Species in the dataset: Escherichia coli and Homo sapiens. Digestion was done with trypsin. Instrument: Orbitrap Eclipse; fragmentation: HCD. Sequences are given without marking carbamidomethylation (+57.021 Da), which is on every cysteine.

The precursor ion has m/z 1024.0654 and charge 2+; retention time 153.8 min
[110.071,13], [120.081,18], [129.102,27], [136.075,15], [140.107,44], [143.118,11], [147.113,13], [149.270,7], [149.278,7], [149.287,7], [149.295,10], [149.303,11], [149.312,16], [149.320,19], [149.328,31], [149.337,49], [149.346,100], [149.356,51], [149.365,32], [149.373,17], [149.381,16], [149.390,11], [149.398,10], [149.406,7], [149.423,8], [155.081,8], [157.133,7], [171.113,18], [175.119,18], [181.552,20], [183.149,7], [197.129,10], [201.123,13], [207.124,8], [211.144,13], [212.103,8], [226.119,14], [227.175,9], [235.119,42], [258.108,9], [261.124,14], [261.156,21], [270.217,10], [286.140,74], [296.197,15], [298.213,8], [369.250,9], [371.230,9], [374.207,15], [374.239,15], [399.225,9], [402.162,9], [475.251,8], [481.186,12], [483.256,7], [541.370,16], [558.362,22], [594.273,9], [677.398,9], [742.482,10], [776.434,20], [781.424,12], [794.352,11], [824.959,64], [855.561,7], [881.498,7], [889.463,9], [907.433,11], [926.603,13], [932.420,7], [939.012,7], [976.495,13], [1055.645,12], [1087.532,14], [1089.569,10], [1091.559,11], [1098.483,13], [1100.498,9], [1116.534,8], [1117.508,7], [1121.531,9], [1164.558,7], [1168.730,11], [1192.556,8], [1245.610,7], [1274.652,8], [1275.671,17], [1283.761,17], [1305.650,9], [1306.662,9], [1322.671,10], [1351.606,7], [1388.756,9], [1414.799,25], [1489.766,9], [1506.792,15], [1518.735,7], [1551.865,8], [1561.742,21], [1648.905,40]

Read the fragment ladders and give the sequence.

Charge 2+ and m/z 1024.0654 put the neutral mass of the precursor at 2046.116 Da.

y-ion series, C-terminus onward, starting at 19.018 (water plus a proton):
y1 147.113: +128.095 = K
y2 261.156: +114.043 = N
y3 374.239: +113.083 = L/I
y? 558.362: +184.123 = a gap that fits A + L/I (order open)
y? 742.482: +184.120 = a gap that fits A + L/I (order open)
y? 855.561: +113.079 = L/I
y? 926.603: +71.042 = A
y? 1055.645: +129.042 = E
y? 1168.730: +113.085 = L/I
y? 1283.761: +115.031 = D
y? 1414.799: +131.038 = M
y? 1551.865: +137.066 = H
y? 1648.905: +97.040 = P
Mass difference, last y ion to MH+: 398.22 = a gap, not read here

b ladder as read from the N-terminus, with a proton (1.007) as the base:
b2 171.113: +170.106 = a gap that fits A + V, or G + L/I (order open)
b3 286.140: +115.027 = D
b4 399.225: +113.085 = L/I
b? 1121.531: +722.306 = a gap, not read here
b? 1192.556: +71.025 = A
b? 1305.650: +113.094 = L/I
b? 1489.766: +184.116 = a gap that fits A + L/I (order open)

Combined: [170.106]DLPHMDLEAL[184.116][184.123]LNK. These steps give only the mass of each gap. I and L are not distinguished.

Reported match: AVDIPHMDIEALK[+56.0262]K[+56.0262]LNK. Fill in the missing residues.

The gap of 170.106 is AV, calculated 170.106.
The gap of 184.116 is K[+56.0262], calculated 184.121.
The gap of 184.123 is K[+56.0262], calculated 184.121.
Calculated mass 2046.118 Da; observed 2046.116 Da.

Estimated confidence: probable, 90%
Assignments:
147.113  y1
261.156  y2
374.239  y3
558.362  y4
742.482  y5
855.561  y6
926.603  y7
1055.645  y8
1168.730  y9
1283.761  y10
1414.799  y11
1551.865  y12
776.434  y12^2
1648.905  y13
824.959  y13^2
881.498  y14^2
939.012  y15^2
171.113  b2
286.140  b3
399.225  b4
1121.531  b10
1192.556  b11
1305.650  b12
1489.766  b13
129.102  y1-18
143.118  a2
371.230  a4
369.250  int(ALK[+56.0262])
481.186  int(PHMD)
594.273  int(PHMDI)
110.071  imm H
1306.662  b12 13C